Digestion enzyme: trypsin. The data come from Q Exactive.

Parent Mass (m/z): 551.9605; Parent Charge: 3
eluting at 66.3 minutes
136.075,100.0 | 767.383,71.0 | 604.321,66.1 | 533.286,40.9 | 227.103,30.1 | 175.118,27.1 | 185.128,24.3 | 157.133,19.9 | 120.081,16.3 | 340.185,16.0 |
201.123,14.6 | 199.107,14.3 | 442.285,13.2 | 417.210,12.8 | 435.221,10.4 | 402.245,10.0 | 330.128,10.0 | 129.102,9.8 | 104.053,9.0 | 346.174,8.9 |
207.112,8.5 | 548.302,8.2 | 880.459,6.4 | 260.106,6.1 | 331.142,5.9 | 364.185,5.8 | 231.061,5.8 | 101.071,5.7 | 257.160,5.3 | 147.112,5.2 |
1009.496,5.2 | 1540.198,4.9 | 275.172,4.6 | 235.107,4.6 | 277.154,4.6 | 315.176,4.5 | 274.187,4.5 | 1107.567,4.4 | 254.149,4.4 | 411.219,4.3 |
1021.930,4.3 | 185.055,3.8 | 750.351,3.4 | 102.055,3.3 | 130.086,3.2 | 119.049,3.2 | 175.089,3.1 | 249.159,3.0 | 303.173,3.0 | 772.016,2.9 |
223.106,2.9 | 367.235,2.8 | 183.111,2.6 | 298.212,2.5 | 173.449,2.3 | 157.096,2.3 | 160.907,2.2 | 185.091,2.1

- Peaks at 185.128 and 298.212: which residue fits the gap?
  The gap amounts to 113.084; the matching residue is leucine or isoleucine (L/I) at residue mass 113.084.

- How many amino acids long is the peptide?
  Residues: 14.

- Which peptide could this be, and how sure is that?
  IAISYPEIYAMQVR
ID confidence: 0.99

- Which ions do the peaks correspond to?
  175.118 is y1+, 274.187 is y2+, 402.245 is y3+, 533.286 is y4+, 604.321 is y5+, 767.383 is y6+, 880.459 is y7+, 185.128 is b2+, 298.212 is b3+, 548.302 is b5+, 257.160 is y2-NH3+, 750.351 is y6-NH3+, 367.235 is b4-H2O+, 157.133 is a2+, 183.111 is int(IS-H2O), 199.107 is int(PE-CO), 201.123 is int(IS), 207.112 is int(YA-CO), 227.103 is int(PE), 235.107 is int(YA), 249.159 is int(IY-CO), 260.106 is int(MQ), 277.154 is int(IY), 331.142 is int(AMQ), 340.185 is int(PEI), 346.174 is int(ISY-H2O), 364.185 is int(ISY), 435.221 is int(AISY), 101.071 is imm. Q, 102.055 is imm. E, 104.053 is imm. M, 136.075 is imm. Y

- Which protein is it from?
  Pyruvate, phosphate dikinase (HMPREF9195_01616, A0AA87NSD1, Treponema medium), residues 664 to 677.

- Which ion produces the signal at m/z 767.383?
  The ion y6+ gives the peak at m/z 767.383; it corresponds to the last 6 residues (YAMQVR), charge 1+.

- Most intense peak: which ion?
  Ion: imm. Y. m/z: 136.075. Corresponds to the immonium ion of tyrosine.

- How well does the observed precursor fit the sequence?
  A theoretical m/z of 551.9605 puts the error at 0.0 ppm.